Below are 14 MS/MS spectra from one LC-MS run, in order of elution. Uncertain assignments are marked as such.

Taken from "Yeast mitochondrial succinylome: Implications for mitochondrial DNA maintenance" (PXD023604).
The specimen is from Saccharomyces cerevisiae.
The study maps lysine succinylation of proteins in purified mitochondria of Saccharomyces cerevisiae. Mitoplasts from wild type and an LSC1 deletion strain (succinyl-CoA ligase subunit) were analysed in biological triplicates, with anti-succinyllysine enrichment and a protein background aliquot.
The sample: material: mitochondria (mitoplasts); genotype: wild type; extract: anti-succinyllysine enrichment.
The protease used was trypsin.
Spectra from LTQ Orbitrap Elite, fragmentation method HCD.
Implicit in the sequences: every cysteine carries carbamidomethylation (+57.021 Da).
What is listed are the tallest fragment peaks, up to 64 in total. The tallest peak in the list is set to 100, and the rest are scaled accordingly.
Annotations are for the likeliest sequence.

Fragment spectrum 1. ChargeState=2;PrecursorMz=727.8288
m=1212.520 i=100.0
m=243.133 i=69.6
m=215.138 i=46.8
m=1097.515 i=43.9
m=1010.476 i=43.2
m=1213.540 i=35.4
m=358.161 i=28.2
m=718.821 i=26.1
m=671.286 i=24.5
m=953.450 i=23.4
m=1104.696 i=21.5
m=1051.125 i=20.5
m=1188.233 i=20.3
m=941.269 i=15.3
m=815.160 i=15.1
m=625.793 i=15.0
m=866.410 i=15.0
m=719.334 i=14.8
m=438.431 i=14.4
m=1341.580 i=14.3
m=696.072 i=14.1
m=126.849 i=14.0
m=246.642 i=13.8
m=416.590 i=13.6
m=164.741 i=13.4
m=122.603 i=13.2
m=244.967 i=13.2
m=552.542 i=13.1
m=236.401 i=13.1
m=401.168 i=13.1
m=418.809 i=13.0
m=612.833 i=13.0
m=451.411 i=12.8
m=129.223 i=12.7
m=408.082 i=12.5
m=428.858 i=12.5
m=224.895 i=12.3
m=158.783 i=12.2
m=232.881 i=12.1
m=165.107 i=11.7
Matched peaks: y7 (866.41), y8 +S (953.45), y9 +G (1010.48), y10 +S (1097.52), y11 +D (1212.52), y12 +E (1341.58), y12^2 (671.29), b2 +LE (243.13), b3 +D (358.16), a2 (215.14), prec-H2O^2 (718.82)
Best match: LEDSGSDSKTSTK(+100.02)
Confidence: fairly high, 85%
Alternative assignments: LEDSGSDSK(+100.02)TSTK (very low, 15%)
These differ only in where the modification sits.

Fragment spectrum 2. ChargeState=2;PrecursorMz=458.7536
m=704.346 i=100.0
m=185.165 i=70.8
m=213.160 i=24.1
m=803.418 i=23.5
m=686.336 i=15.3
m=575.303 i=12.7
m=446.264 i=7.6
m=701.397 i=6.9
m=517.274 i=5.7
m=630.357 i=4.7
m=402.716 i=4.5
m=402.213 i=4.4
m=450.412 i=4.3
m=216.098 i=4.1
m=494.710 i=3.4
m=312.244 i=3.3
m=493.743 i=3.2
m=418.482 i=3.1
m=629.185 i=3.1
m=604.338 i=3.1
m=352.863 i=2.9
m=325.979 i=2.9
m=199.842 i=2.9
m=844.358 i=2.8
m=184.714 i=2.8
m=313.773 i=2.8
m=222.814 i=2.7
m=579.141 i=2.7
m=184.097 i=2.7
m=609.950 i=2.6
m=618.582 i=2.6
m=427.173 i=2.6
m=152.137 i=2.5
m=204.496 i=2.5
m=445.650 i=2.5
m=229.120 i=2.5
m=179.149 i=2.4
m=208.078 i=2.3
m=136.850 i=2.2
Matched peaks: y3 +AK(+100.02)K (446.26), y4 +E (575.30), y5 +E (704.35), y6 +V (803.42), y6^2 (402.21), b2 +LV (213.16), y5-H2O (686.34), a2 (185.17), internal VE (229.12), y6^2+i (402.72)
Best match: LVEEAK(+100.02)K
Confidence: medium, 70%
Alternative assignments: LVEEAKK(+100.02) (very low, 30%)
These differ only in where the modification sits.

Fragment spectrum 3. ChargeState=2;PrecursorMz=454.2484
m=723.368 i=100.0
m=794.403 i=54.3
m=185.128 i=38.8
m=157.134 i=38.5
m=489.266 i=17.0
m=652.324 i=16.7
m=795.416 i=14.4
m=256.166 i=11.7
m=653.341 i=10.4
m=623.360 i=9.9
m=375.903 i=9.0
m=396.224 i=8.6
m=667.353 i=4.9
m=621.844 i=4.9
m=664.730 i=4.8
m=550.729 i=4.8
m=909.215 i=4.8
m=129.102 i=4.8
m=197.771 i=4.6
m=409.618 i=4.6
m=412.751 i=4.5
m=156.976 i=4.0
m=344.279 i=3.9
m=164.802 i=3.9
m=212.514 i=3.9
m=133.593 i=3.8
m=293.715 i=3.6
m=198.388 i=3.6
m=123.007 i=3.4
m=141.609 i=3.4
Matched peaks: y3 +NK(+100.02)K (489.27), y4 +Y (652.32), y5 +A (723.37), y6 +A (794.40), b2 +LA (185.13), b3 +A (256.17), y1-H2O (129.10), a2 (157.13)
Best match: LAAYNK(+100.02)K
Confidence: fairly high, 95%
Alternative assignments: nothing close

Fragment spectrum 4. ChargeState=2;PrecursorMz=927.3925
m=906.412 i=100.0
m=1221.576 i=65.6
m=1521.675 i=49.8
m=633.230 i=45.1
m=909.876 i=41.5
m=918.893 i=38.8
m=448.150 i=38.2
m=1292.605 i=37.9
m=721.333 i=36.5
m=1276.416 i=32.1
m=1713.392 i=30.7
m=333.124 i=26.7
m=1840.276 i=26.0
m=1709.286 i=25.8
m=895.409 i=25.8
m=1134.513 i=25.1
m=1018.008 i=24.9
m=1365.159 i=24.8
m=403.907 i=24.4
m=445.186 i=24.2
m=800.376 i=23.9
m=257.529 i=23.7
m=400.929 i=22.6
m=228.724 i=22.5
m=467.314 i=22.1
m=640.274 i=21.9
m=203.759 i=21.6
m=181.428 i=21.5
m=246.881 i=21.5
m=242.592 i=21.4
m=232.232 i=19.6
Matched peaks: y6 (721.33), y8 +NA (906.41), y9 +K(+100.02) (1134.51), y10 +S (1221.58), y11 +A (1292.61), y13 +DN (1521.68), b3 +NAM(+15.99) (333.12), b4 +D (448.15), b6 +NA (633.23), prec-NH3^2 (918.89)
Best match: NAM(+15.99)DNASK(+100.02)NAGDM(+15.99)INR
Confidence: fairly high, 90%
Alternative assignments: nothing close

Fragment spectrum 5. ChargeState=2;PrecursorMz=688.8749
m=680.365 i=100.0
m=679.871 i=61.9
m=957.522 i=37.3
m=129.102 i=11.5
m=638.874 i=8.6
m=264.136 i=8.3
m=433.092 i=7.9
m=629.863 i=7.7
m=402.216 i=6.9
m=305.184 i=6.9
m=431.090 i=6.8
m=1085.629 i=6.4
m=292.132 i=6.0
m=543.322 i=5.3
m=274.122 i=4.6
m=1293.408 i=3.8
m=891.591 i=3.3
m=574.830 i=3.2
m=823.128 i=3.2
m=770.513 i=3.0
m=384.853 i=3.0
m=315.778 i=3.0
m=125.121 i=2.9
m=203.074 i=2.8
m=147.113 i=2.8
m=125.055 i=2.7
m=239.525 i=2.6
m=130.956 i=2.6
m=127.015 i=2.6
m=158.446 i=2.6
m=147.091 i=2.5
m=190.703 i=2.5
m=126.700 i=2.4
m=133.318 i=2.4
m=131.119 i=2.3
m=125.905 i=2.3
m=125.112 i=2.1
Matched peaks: y1 +K (147.11), y3 +AS (305.18), y8 (957.52), y9 +K (1085.63), y9^2 (543.32), b2 +QY (292.13), y1-H2O (129.10), b2-H2O (274.12), b3-H2O (402.22), a2 (264.14), prec-H2O^2 (679.87), prec-NH3^2 (680.37)
Best match: QYKPVK(+100.02)IDASK
Confidence: fairly high, 90%
Alternative assignments: nothing close

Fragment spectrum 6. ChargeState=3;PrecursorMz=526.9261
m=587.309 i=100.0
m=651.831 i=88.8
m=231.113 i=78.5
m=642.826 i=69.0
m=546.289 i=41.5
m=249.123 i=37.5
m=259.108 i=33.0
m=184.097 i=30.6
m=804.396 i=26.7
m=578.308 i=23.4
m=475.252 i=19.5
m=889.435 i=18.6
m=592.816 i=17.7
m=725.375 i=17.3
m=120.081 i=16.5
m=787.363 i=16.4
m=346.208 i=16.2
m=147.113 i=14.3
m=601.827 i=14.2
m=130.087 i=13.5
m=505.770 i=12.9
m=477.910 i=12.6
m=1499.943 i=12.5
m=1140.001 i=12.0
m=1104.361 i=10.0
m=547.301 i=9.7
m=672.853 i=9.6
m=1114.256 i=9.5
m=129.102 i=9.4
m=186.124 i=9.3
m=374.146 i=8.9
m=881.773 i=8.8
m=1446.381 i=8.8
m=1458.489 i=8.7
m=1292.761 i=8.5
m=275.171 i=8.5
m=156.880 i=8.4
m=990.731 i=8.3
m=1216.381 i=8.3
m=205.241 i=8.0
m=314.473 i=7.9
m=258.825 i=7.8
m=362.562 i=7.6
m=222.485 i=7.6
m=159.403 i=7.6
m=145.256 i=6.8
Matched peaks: y1 +K (147.11), y2 +Q (275.17), y3 +A (346.21), y4 +E (475.25), y5 +A (546.29), y10^2 (587.31), y11^2 +E (651.83), y1-H2O (129.10), y1-NH3 (130.09), y10-H2O^2 (578.31), y11-H2O^2 (642.83), b2-H2O (259.11), b7-H2O (787.36), a2 (249.12), internal GK (186.12), imm. F (120.08)
Best match: EFEGKVDK(+100.02)AEAQK
Confidence: high, 99%
Alternative assignments: nothing close

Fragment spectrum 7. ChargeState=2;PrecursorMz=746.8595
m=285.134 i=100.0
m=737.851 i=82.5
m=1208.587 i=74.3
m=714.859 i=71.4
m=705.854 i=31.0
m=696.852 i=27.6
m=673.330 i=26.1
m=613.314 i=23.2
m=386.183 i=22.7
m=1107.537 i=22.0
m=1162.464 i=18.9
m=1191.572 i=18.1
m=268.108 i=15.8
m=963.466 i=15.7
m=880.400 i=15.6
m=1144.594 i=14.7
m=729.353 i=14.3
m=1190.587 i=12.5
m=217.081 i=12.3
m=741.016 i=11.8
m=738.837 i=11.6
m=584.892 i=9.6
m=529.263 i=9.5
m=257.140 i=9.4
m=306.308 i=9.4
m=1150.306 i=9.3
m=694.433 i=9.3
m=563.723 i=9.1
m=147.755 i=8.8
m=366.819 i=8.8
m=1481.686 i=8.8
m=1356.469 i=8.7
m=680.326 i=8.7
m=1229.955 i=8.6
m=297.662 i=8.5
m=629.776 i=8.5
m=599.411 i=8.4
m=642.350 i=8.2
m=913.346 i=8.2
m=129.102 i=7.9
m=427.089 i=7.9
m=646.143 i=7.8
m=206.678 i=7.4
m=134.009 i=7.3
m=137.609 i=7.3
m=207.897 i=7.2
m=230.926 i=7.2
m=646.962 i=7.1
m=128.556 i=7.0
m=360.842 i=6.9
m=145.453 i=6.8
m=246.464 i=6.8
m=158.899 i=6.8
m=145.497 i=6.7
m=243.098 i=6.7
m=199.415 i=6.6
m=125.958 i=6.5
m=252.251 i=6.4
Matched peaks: y5 (680.33), y7 +AE (880.40), y9 +NL (1107.54), y10 +T (1208.59), y11^2 +H (673.33), b2 +FH (285.13), b3 +T (386.18), b5 +NL (613.31), y1-H2O (129.10), y10-H2O (1190.59), y10-NH3 (1191.57), a2 (257.14), prec-CH4SO^2 (714.86), prec-H2O^2 (737.85)
Best match: FHTNLAEK(+100.02)GTM(+15.99)K
Confidence: medium, 65%
Alternative assignments: FHTNLAEKGTM(+15.99)K(+100.02) (very low, 20%)
These differ only in where the modification sits.

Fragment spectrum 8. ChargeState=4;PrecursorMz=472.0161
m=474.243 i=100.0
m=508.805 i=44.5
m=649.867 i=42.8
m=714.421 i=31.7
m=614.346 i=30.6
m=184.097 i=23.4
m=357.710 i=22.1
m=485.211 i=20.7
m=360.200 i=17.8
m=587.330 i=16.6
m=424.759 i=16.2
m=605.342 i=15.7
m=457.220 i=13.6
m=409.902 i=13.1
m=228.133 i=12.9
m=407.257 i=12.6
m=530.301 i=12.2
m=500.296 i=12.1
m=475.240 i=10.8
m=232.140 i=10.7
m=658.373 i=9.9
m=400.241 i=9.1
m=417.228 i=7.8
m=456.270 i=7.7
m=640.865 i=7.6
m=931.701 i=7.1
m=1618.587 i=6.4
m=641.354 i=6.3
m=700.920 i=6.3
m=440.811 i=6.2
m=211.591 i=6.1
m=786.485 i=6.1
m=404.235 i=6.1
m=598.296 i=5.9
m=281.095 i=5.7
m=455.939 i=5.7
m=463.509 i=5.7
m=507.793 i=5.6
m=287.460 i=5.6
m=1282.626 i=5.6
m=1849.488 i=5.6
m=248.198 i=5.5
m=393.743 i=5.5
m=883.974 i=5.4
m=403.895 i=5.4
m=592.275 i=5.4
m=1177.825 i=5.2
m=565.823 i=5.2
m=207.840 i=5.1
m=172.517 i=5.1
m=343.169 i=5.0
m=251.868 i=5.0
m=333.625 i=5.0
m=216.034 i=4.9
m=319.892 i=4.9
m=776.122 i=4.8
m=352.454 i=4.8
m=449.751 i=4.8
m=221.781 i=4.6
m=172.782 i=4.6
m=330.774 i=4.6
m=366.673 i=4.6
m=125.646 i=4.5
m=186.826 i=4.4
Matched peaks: y2 +GR (232.14), y3 +Q (360.20), y4 +N (474.24), y5 +I (587.33), y6 +A (658.37), y16^3 (605.34), b10^2 (500.30), b11^2 +K(+100.02) (614.35), b11^3 (409.90), b12^2 +A (649.87), y3-NH3 (343.17), y4-NH3 (457.22), b12-H2O^2 (640.87), b12-NH3^2 (641.35), internal QV (228.13)
Best match: APHQVGKPIAK(+100.02)AINQGR
Confidence: fairly high, 90%
Alternative assignments: nothing close

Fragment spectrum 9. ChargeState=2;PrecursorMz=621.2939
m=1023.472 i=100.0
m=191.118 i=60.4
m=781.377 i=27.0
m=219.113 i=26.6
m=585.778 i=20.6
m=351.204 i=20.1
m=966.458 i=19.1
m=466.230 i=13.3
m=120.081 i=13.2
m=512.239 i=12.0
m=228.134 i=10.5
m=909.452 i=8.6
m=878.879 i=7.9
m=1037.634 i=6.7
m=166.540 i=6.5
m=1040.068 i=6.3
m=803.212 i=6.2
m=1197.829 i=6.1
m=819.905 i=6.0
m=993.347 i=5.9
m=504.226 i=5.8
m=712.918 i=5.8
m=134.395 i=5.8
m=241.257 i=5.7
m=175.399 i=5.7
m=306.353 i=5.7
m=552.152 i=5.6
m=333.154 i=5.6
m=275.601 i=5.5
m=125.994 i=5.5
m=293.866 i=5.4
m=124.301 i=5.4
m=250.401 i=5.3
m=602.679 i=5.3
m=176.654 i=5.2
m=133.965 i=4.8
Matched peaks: y3 +FGK (351.20), y4 +D (466.23), y6 +SK(+100.02) (781.38), y8 +GQ (966.46), y9 +G (1023.47), y9^2 (512.24), y10^2 +F (585.78), b2 +AF (219.11), b4 +GG (333.15), a2 (191.12), imm. F (120.08)
Best match: AFGGQSK(+100.02)DFGK
Confidence: high, 99%
Alternative assignments: nothing close

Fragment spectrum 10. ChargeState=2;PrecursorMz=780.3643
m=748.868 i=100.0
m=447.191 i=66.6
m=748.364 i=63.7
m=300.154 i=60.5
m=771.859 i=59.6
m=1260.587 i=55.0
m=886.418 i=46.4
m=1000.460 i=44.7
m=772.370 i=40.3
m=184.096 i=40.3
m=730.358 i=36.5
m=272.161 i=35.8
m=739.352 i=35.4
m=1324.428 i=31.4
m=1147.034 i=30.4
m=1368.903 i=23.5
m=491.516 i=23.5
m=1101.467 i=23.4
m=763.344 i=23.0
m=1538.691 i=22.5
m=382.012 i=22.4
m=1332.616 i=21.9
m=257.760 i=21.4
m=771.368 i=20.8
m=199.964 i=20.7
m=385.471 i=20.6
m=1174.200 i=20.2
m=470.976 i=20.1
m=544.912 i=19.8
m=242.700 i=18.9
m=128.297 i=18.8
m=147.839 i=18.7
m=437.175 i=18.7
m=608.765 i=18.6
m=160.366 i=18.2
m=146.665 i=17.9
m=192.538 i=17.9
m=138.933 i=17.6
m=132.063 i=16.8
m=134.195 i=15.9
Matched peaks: y6 (772.37), y7 +N (886.42), y8 +N (1000.46), y10 +M(+15.99)L (1260.59), b2 +K(+100.02)A (300.15), b3 +M(+15.99) (447.19), a2 (272.16), prec-CH4SO^2 (748.36), prec-H2O^2 (771.37), prec-NH3^2 (771.86), prec-CH4SO^2+i (748.87)
Best match: K(+100.02)AM(+15.99)LNNSM(+15.99)SLYR
Confidence: fairly high, 90%
Alternative assignments: nothing close

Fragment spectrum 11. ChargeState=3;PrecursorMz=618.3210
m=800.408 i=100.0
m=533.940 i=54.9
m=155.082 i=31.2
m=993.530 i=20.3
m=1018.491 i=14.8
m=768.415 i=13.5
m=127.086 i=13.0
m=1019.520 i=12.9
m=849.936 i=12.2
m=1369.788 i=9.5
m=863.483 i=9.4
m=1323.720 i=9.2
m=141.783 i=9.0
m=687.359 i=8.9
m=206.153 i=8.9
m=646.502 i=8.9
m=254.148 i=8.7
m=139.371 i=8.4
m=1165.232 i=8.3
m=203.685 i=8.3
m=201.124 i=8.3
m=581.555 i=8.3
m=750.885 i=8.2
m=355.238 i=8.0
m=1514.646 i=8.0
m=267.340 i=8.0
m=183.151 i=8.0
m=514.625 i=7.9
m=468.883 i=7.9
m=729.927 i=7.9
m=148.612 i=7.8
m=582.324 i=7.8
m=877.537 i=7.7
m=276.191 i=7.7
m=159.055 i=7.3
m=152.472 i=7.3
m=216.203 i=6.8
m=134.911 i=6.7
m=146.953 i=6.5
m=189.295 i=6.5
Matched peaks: y7 (1018.49), y10^2 +NLK (687.36), y12^2 +PE (800.41), y12^3 (533.94), y13^2 +V (849.94), b2 +GP (155.08), b3 +V (254.15), a2 (127.09), internal PENLK (582.32)
Best match: GPVPENLKPLM(+15.99)EEK(+100.02)R
Confidence: fairly high, 90%
Alternative assignments: nothing close

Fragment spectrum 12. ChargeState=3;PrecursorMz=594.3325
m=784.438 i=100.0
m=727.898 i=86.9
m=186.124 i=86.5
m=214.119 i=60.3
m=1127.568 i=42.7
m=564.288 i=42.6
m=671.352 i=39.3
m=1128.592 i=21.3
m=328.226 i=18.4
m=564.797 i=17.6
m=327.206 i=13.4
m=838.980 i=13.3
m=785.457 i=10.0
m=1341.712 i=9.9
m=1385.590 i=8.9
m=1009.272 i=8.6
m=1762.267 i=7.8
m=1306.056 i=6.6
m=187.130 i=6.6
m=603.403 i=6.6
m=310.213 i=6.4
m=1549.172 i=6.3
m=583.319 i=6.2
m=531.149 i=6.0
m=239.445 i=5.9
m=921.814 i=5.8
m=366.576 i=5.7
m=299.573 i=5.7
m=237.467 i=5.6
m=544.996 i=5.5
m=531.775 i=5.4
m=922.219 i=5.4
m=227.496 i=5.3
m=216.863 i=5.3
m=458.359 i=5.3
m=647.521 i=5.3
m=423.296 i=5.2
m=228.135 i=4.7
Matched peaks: y10 (1127.57), y10^2 (564.29), y12 +TL (1341.71), y12^2 (671.35), y13^2 +I (727.90), y14^2 +I (784.44), b2 +NV (214.12), b3 +I (327.21), a2 (186.12), internal IIT-H2O (310.21), internal IIT (328.23), a2+i (187.13)
Best match: NVIITLPHSSK(+100.02)VTSGK
Confidence: medium, 80%
Alternative assignments: NVIITLPHSSKVTSGK(+100.02) (very low, 10%)
These differ only in where the modification sits.

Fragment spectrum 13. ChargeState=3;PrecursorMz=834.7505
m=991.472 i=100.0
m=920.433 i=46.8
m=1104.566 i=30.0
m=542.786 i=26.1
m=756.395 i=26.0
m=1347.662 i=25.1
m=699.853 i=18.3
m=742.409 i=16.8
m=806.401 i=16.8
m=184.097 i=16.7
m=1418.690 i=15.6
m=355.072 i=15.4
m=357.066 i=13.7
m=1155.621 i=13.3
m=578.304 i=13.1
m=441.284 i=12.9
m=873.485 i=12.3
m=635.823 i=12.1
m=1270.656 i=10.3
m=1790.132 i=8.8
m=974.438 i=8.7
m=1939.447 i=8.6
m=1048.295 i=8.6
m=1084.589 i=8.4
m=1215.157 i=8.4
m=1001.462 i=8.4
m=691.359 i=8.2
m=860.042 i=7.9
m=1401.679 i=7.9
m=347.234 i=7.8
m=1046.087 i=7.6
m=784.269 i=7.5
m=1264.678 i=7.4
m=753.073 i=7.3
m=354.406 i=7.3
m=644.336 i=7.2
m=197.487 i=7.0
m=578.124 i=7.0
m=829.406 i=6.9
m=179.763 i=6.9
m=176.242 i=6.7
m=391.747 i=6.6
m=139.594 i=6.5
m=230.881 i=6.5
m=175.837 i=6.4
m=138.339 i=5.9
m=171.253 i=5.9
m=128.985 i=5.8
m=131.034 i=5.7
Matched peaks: y3 +SLK (347.23), y6 +TEN (691.36), y7 +D (806.40), y8 +N (920.43), y9 +A (991.47), y10 +L (1104.57), y12 +DQ (1347.66), y13 +A (1418.69), b4 (441.28), b7 +ETA (742.41), b9 +NK(+100.02) (1084.59), b9^2 (542.79), b10 +A (1155.62), b10^2 (578.30), b11 +D (1270.66), b11^2 (635.82), b12^2 +Q (699.85), b13^2 +L (756.40), y9-NH3 (974.44), y13-NH3 (1401.68)
Best match: KQAIETANK(+100.02)ADQLANDTENSLK
Confidence: high, 99%
Alternative assignments: nothing close

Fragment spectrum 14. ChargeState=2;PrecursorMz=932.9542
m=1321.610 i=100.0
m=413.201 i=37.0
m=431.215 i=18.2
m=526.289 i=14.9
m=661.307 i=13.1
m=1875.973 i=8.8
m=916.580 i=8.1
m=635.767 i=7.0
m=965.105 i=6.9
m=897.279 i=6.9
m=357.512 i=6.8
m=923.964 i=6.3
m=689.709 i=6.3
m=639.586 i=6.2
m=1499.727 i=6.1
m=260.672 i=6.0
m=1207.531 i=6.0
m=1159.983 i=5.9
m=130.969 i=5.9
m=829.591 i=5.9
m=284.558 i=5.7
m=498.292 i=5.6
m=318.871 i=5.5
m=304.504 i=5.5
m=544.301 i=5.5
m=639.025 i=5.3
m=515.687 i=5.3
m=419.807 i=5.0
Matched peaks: y10 (1321.61), y10^2 (661.31), b4 (431.22), b5 +I (544.30), y9-NH3 (1207.53), b4-H2O (413.20), b5-H2O (526.29), prec-H2O^2 (923.96)
Best match: ESITIPADFDYTHK(+100.02)K
Confidence: low, 55%
Alternative assignments: ESITIPADFDYTHKK(+100.02) (very low, 5%); none of these (low, 40%)
These differ only in where the modification sits.